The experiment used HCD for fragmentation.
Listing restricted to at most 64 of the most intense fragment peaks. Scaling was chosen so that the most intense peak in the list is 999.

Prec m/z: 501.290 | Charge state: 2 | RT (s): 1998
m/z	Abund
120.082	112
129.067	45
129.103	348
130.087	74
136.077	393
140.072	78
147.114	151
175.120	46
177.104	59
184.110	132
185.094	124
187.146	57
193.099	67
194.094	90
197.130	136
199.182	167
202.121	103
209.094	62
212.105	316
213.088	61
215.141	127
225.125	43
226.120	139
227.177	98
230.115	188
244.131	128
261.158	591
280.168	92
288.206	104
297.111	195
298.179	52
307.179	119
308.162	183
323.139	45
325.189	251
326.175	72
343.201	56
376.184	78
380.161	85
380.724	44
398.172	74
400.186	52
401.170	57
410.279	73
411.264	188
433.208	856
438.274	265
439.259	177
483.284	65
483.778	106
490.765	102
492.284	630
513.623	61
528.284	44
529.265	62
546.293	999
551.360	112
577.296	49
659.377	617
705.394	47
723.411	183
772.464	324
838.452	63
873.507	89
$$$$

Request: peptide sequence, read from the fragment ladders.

A precursor at m/z 501.290 with charge 2+ means a neutral mass of 1000.565 Da.

From the C-terminus, the y series, with water plus one proton (19.018) as its origin:
y1 147.114: +128.096 = K
y2 261.158: +114.044 = N
y3 376.184: +115.026 = D
y4 433.208: +57.024 = G
y5 546.293: +113.085 = L/I
y6 659.377: +113.084 = L/I
y7 772.464: +113.087 = L/I
y8 873.507: +101.043 = T
End of the y ladder to MH+: 128.07 = Q

From a start of one proton (1.007), the b ions read from the N-terminal end:
b2 230.115: +229.108 = a gap consistent with Q + T
b3 343.201: +113.086 = L/I

The spectrum is assigned to QTIIIGDNK, calculated mass 1000.555 Da. The masses do not tell L from I, so that choice is not read from the ladders.

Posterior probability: 99%
Peaks accounted for: y1-H2O at 129.103, y1-NH3 at 130.087, y1 at 147.114, int. TI-CO at 187.146, int. TI-H2O at 197.130, int. II-CO at 199.182, a2 at 202.121, b2-H2O at 212.105, b2-NH3 at 213.088, int. TI at 215.141, int. II at 227.177, b2 at 230.115, y2-NH3 at 244.131, y2 at 261.158, b3-H2O at 325.189, b3-NH3 at 326.175, b3 at 343.201, y3 at 376.184, int. IGDN at 400.186, y4 at 433.208, b4-H2O at 438.274, b4-NH3 at 439.259, p-H2O++ at 492.284, y5-H2O at 528.284, y5-NH3 at 529.265, y5 at 546.293, b5-H2O at 551.360, y6 at 659.377, b7-H2O at 723.411, y7 at 772.464, y8 at 873.507